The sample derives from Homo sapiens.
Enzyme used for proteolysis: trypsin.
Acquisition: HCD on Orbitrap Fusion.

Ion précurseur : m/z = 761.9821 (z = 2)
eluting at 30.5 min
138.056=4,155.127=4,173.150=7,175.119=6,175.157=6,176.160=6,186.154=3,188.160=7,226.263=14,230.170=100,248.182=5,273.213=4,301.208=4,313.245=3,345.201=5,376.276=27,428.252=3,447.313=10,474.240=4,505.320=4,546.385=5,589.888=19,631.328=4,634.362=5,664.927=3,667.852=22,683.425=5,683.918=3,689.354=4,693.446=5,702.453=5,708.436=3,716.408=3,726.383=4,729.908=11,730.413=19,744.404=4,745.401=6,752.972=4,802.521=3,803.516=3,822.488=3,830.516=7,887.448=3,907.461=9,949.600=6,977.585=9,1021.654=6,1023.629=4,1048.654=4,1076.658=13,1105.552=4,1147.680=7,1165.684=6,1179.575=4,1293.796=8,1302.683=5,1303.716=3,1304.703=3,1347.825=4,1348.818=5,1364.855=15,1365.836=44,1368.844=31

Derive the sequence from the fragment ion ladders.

The precursor sits at m/z 761.9821 with charge 2+, so the neutral mass is 1521.950 Da.

y series from the C-terminal end, starting value H2O + H+ (19.018):
y1 376.276: +357.258 = K(+229.16)
y2 447.313: +71.037 = A
y3 546.385: +99.072 = V
y4 693.446: +147.061 = F
What is left from the last y ion to MH+: 829.51 = a gap of unknown composition

b ions, from the N-terminus, starting at a proton (1.007):
b1 345.201: +344.194 = D with the terminal +229.16
b2 702.453: +357.252 = K(+229.16)
b3 830.516: +128.063 = Q
b4 977.585: +147.069 = F
b5 1076.658: +99.073 = V
b6 1147.680: +71.022 = A
Delta mass, final b ion to full peptide (MH+ minus water): 357.27 = K(+229.16)

The spectrum is assigned to [+229.1629]-DK[+229.1629]QFVAK[+229.1629], calculated mass 1521.949 Da.

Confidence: 0.99
Annotation: 230.170 intact tag, 376.276 y1, 589.888 y6²⁺, 1076.658 b5, 447.313 y2, 977.585 b4, 1147.680 b6, 830.516 b3, 345.201 b1, 693.446 y4, 546.385 y3, 702.453 b2, 752.972 parent-H2O²⁺, 1048.654 a5, 802.521 a3